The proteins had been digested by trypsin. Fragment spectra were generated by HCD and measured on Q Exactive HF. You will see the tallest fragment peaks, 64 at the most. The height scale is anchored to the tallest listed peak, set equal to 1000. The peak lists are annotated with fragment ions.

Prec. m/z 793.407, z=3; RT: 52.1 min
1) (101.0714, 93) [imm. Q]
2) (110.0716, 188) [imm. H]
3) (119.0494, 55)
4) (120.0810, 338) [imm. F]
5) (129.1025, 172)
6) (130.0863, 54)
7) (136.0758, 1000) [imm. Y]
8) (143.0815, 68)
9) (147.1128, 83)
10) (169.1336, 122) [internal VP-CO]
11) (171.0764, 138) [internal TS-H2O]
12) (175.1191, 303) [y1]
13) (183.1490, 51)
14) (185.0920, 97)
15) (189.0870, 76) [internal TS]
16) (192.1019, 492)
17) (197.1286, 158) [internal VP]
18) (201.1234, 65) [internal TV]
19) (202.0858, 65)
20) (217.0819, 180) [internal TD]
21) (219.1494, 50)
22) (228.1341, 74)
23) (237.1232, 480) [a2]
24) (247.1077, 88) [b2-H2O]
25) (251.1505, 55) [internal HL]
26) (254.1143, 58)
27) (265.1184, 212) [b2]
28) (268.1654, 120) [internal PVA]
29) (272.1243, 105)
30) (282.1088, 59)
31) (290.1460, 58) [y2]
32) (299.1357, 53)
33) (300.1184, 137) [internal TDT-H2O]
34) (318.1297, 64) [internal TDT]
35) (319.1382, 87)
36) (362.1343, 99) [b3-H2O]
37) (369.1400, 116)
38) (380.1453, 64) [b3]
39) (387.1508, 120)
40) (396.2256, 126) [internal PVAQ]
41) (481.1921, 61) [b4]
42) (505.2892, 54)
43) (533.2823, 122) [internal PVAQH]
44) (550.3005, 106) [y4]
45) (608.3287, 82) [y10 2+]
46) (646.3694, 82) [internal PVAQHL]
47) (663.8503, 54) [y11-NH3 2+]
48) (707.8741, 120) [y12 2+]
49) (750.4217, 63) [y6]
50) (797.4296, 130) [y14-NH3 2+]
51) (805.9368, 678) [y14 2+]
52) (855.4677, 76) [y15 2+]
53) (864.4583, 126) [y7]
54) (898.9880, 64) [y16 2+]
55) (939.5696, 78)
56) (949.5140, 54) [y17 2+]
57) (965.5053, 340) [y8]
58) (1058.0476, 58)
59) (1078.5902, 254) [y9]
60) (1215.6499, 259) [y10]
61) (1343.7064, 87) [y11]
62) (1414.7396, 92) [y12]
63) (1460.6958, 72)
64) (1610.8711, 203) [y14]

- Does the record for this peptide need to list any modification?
  Negative.

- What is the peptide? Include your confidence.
  YTDTTSVPVAQHLTNTVFIDR (prob. 0.99)

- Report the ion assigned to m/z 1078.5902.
  The peak at m/z 1078.5902 comes from y9, that is, the last 9 residues (LTNTVFIDR), charge 1+.

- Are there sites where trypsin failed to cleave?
  No missed cleavages.

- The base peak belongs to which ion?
  The identity of the m/z 136.0758 peak is imm. Y: the immonium ion of tyrosine.